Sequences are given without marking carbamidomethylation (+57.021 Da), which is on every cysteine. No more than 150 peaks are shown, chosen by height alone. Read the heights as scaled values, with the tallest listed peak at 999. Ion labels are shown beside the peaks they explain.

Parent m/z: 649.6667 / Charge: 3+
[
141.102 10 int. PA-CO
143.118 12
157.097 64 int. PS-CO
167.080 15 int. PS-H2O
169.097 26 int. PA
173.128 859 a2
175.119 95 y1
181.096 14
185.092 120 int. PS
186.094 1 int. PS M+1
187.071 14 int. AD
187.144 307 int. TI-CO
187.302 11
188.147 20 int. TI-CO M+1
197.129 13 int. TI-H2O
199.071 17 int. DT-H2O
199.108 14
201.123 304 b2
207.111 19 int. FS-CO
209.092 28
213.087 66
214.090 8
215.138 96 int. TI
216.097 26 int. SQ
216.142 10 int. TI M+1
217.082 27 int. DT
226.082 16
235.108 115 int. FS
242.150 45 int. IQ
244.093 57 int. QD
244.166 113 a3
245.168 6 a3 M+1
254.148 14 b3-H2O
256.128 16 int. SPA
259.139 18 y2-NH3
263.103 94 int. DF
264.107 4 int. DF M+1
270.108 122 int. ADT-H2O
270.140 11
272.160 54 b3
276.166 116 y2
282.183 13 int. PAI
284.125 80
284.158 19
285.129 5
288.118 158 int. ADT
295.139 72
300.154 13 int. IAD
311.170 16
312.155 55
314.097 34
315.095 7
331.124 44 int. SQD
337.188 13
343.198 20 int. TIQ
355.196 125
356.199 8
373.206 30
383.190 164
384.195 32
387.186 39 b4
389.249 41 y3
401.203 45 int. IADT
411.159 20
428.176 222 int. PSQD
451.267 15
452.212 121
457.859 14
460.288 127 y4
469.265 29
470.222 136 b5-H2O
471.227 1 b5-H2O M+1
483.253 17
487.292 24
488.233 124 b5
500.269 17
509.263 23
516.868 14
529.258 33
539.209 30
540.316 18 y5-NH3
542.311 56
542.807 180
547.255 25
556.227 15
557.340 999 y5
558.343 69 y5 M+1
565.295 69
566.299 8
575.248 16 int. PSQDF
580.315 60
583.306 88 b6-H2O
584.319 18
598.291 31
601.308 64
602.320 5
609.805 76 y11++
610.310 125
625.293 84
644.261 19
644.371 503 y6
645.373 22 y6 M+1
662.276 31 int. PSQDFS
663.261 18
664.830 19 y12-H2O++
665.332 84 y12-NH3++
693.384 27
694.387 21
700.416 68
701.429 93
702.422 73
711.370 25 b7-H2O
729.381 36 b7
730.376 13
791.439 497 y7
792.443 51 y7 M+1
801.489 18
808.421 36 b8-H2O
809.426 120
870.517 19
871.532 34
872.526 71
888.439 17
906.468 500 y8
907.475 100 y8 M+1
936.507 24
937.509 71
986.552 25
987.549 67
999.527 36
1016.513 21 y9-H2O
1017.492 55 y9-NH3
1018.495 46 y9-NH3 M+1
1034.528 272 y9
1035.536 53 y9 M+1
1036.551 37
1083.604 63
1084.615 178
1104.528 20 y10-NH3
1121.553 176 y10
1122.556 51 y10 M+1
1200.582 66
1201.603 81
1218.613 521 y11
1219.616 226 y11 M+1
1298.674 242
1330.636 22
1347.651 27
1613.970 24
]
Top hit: SIADTIQPSQDFSPAITR - confident
Molecular formula: C84H135N23O30 | Mass error: +1.9 ppm | Share of listed intensity explained: 71% | Bonds covered: 15 of 17 | Neutral mass: 1945.978 Da | Residues the ladder does not order: S1-I2, I6-Q7

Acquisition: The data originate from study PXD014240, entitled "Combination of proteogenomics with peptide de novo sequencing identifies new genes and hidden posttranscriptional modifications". This sample is of Sordaria macrospora origin. Sample details: strain: R19027 (wild type); genotype: wild type; genome: PRJNA391581; material: mycelium; time: 7 days; medium: BMM liquid medium; method: trypsin digestion, pH 8. The protease used was trypsin.